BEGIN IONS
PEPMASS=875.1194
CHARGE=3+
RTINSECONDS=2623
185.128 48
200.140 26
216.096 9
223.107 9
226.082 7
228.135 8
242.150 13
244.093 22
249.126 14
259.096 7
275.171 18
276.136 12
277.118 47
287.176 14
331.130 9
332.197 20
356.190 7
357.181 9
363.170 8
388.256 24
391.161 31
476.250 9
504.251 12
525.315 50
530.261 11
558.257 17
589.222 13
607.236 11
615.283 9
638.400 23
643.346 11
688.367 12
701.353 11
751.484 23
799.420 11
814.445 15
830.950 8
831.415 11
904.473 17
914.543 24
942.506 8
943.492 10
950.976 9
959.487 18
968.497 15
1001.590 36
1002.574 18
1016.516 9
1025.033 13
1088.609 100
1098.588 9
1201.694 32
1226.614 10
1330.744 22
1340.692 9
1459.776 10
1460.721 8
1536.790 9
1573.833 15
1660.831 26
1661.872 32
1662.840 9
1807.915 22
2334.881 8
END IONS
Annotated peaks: 275.171 is y2 +QK, 388.256 is y3 +L, 525.315 is y4 +H, 638.400 is y5 +L, 751.484 is y6 +L, 914.543 is y7 +Y, 1001.590 is y8 +S, 1088.609 is y9 +S, 1201.694 is y10 +I, 1330.744 is y11 +E, 1459.776 is y12 +E, 1573.833 is y13 +N, 1660.831 is y14 +S, 1807.915 is y15 +F, 904.473 is y15^2+, 968.497 is y16^2+ +Q, 1025.033 is y17^2+ +L, 185.128 is b2 +AL, 332.197 is b3 +F, 688.367 is b6 +ENL, 959.487 is y16-H2O^2+, 1016.516 is y17-NH3^2+, 558.257 is b5-NH3, 200.140 is int. NL-CO, 216.096 is int. EN-CO, 226.082 is int. EN-H2O, 228.135 is int. NL, 242.150 is int. LQ, 244.093 is int. EN, 249.126 is int. FE-CO, 276.136 is int. QF, 277.118 is int. FE, 356.190 is int. NLQ, 391.161 is int. FEN, 476.250 is int. LQFS
Sequence: ALFENLQFSNEEISSYLLHLQK
Confidence in the match: confident
PTMs: none; Formula: C120H183N29O37; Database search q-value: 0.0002; Stretches of unproven order: A1-L2, E4-N5, Q21-K22

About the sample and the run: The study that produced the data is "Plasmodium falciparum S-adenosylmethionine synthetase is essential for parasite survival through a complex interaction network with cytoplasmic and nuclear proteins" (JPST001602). Sample conditions: organism: Plasmodium falciparum; strain: NF54; extract: streptavidin pull-down of biotinylated proteins; method: nanoLC-MS/MS Orbitrap Exploris 480 DDA positive mode. Proteolytic enzyme: trypsin. Dissociation method: HCD.